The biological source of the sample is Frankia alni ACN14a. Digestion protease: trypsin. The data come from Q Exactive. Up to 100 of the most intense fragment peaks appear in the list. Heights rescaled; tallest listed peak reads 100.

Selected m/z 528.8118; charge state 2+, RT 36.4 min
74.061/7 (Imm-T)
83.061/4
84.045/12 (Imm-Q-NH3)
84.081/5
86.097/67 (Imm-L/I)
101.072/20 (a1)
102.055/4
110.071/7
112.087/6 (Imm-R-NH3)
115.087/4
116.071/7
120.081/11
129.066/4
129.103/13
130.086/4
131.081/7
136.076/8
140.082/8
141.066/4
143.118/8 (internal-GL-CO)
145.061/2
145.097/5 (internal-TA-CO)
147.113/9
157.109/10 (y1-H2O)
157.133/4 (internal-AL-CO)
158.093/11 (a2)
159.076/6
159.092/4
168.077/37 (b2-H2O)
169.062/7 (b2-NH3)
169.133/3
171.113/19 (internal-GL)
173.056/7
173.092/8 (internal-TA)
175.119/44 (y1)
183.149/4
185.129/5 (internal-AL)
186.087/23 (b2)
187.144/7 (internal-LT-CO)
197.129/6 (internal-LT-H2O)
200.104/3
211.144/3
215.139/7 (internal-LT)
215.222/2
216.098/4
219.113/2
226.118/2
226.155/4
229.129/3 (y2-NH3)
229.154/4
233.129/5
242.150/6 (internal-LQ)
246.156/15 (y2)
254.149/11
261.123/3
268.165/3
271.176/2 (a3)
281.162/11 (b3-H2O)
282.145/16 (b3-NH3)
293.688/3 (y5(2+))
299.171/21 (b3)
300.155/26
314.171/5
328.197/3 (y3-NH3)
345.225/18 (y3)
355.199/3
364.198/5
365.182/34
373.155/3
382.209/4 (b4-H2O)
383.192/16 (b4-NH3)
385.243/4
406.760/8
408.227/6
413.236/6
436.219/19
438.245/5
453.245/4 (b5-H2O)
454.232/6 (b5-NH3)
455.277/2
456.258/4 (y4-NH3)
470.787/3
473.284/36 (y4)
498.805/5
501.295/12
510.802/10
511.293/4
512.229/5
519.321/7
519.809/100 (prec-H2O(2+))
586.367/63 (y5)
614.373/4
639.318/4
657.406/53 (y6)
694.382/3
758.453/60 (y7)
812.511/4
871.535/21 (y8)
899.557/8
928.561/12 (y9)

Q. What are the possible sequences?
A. QGLTALQVAR
Conf.: 0.99

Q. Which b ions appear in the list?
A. b2 and b3.